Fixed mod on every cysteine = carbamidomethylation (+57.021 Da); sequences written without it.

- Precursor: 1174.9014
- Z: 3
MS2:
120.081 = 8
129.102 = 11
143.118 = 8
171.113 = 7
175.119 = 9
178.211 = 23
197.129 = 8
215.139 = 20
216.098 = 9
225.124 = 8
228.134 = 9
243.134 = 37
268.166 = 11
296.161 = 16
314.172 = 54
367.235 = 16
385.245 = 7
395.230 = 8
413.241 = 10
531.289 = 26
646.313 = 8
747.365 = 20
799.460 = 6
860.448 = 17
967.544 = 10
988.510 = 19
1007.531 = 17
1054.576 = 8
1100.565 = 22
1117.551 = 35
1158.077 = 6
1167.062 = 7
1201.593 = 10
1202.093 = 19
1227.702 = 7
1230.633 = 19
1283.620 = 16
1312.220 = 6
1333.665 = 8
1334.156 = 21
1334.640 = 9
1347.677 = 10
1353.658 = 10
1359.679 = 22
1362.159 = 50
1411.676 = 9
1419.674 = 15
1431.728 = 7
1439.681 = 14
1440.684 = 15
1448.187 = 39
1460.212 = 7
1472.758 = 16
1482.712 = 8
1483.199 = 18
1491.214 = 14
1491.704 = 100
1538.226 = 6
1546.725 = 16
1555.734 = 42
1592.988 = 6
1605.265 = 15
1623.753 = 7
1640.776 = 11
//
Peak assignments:
- y1 +R, 175.119
- y4 +EIN, 531.289
- y5 +D, 646.313
- y6 +T, 747.365
- y7 +L, 860.448
- y8 +Q, 988.510
- y9 +E, 1117.551
- y10 +I, 1230.633
- y11 +E, 1359.679
- y12 +I, 1472.758
- y17 2+, 1007.531
- y19 2+ +AD, 1100.565
- y20 2+ +D, 1158.077
- y21 2+ +S, 1201.593
- y24 2+ +GTY, 1362.159
- y25 2+ +N(deam), 1419.674
- y26 2+ +G, 1448.187
- y27 2+ +S, 1491.704
- y28 2+ +Q, 1555.734
- y29 2+ +V, 1605.265
- y30 2+ +A, 1640.776
- b2 +EL, 243.134
- b3 +A, 314.172
- b4 +V, 413.241
- y24-NH3 2+, 1353.658
- y26-NH3 2+, 1439.681
- y27-NH3 2+, 1483.199
- y28-H2O 2+, 1546.725
- b2-H2O, 225.124
- b3-H2O, 296.161
- b4-H2O, 395.230
- a2, 215.139
- a4, 385.245
- internal-AV-CO, 143.118
- internal-AV, 171.113
- internal-QS, 216.098
- internal-VQ, 228.134
- y21 2+ iso1, 1202.093
ID: ELAVQSGN(deam)GTYSDADRGSIQIEIEQLTDEINR
Assignment confidence: 99%
Modifications: deamidation on N8
Chemical formula: C146H236N42O59
Calculated mass: 3521.6758 Da
Mass error: +1.9 ppm
Bond coverage: 21 of 31
Observed mass: 3521.682 Da
Order not shown by the fragments: E1-L2, G9-Y11, A14-D15, R16-Q20, E29-N31

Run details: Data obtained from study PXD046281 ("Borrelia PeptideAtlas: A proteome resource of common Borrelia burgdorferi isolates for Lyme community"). organism=Borreliella burgdorferi. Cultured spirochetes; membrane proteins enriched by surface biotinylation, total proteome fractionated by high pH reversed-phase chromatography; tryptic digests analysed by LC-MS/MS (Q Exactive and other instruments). Conditions of this sample: run type: fraction series; strain: B31-5A4; extract: total proteome, high pH reversed-phase fractionation; fraction: fraction 12.